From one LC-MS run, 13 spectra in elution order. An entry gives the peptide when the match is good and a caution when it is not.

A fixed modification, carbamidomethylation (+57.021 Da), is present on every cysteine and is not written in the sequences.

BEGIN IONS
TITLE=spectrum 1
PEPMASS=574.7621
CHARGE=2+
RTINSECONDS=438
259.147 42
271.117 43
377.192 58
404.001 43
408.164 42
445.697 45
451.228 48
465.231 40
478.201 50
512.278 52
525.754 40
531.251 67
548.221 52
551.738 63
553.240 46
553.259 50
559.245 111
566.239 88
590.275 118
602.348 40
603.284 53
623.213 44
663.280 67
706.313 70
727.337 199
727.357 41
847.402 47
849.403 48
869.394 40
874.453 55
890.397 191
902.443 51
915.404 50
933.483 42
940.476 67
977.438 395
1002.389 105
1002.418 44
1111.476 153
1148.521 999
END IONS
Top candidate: unassigned
Observed mass: 1147.510 Da

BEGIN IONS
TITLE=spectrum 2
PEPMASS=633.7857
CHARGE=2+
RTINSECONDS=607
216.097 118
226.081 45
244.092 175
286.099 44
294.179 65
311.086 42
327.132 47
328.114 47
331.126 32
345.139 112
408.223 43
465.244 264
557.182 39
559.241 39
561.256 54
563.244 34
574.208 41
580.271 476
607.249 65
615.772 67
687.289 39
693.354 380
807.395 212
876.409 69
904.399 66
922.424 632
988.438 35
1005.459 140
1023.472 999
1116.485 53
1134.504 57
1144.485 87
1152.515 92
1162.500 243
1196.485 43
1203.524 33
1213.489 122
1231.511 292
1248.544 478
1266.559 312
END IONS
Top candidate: unknown
Observed mass: 1265.557 Da

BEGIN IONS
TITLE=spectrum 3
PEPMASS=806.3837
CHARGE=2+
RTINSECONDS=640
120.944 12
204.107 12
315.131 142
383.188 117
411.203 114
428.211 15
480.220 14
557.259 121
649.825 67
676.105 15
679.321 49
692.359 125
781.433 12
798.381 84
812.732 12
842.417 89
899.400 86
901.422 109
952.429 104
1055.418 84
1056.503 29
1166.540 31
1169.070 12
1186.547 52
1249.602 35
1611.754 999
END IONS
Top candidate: no reliable match
Observed mass: 1610.753 Da

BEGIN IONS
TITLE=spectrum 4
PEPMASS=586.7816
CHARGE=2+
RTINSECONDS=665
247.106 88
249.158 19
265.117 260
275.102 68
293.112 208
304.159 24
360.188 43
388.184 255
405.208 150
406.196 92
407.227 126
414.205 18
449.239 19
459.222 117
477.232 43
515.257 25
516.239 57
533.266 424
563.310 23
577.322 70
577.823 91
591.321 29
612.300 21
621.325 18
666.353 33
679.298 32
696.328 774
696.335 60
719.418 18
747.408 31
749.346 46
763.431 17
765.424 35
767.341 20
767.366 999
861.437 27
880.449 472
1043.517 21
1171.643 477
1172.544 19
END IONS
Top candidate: no peptide assigned
Observed mass: 1171.549 Da

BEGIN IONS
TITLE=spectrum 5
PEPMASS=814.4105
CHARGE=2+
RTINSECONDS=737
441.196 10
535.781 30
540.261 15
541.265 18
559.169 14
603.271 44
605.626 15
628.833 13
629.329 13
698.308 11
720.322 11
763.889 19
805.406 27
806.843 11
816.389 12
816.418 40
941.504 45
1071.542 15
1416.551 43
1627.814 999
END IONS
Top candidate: unidentified
Observed mass: 1626.806 Da

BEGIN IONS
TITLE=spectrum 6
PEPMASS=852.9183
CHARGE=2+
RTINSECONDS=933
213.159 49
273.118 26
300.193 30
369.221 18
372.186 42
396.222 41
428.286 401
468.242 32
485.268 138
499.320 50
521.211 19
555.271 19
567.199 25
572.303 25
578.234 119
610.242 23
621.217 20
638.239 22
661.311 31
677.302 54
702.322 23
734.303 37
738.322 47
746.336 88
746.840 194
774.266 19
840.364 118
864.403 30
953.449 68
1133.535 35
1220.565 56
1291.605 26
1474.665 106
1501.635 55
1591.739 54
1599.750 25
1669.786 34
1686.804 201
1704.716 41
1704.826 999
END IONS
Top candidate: not identified
Observed mass: 1703.822 Da

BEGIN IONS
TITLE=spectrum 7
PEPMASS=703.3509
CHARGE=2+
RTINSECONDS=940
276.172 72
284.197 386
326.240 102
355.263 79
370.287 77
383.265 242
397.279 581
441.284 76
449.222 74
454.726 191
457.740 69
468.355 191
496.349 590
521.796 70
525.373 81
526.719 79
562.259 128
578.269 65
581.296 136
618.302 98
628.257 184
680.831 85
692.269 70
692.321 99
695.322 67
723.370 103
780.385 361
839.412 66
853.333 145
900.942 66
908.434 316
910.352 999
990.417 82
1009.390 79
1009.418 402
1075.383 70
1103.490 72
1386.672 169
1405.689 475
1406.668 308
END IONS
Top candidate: unassigned
Observed mass: 1404.687 Da

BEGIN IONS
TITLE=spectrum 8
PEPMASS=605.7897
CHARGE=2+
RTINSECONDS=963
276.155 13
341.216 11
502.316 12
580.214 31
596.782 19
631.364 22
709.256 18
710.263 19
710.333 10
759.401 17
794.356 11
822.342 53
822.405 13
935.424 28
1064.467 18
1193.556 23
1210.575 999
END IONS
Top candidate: M(ox)TM(ox)TPDLIEK, 70%
Observed mass: 1209.565 Da
Peak identities:
ion	m/z
y2	276.16
b6	709.26
b7	822.34
b8	935.42
b9	1064.47
p-H2O++	596.78
p	1210.58

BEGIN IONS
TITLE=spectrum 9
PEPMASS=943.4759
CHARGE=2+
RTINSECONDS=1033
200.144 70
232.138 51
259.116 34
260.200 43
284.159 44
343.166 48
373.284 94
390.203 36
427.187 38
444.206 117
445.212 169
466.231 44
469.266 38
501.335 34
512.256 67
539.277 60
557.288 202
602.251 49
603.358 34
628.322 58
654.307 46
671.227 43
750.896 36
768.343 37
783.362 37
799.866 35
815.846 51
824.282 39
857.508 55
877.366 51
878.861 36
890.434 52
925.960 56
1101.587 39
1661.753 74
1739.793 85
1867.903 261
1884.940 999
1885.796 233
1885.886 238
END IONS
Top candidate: unidentified
Observed mass: 1884.937 Da

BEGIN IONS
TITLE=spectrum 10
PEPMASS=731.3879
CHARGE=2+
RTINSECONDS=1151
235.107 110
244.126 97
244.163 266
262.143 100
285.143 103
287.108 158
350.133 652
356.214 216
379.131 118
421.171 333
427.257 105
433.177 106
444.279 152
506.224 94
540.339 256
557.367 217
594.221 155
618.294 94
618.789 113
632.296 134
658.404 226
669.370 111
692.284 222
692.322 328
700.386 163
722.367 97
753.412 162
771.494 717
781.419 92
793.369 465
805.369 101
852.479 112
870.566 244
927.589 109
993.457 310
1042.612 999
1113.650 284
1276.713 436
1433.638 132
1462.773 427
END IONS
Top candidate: no reliable match
Observed mass: 1460.761 Da

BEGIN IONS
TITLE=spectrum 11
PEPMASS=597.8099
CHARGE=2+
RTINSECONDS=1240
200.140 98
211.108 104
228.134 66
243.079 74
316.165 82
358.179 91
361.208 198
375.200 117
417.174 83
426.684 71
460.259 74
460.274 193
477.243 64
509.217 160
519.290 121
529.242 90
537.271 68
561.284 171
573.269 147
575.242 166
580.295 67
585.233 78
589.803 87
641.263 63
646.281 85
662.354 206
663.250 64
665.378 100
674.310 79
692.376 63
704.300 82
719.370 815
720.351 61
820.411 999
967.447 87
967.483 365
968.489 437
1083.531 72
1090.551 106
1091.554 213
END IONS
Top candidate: no peptide assigned
Observed mass: 1193.605 Da

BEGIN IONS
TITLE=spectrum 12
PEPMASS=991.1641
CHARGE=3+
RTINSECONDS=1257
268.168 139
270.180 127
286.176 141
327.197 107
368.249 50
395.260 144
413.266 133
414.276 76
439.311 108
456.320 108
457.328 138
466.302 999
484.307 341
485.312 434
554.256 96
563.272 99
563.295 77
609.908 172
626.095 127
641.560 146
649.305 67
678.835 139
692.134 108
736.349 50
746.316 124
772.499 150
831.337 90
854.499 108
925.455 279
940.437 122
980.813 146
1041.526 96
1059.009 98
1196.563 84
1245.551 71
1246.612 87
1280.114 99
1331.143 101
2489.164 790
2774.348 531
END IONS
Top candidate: no peptide assigned
Observed mass: 2970.470 Da

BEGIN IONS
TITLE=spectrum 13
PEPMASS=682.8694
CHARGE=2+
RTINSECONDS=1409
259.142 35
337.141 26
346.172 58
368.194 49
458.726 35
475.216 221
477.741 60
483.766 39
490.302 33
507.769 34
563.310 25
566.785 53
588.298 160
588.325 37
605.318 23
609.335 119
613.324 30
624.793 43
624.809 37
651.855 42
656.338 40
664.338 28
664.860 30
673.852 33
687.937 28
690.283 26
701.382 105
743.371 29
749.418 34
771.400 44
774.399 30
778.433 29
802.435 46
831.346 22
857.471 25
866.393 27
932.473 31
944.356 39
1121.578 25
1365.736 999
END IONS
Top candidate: unidentified
Observed mass: 1363.724 Da

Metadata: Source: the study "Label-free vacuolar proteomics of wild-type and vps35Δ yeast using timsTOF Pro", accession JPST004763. The sample was sourced from Saccharomyces cerevisiae. Experimental condition: strain: BY4741; material: isolated vacuoles; genotype: vps35 deletion; time: stationary phase. For digestion, trypsin was used. The instrument used was timsTOF Pro.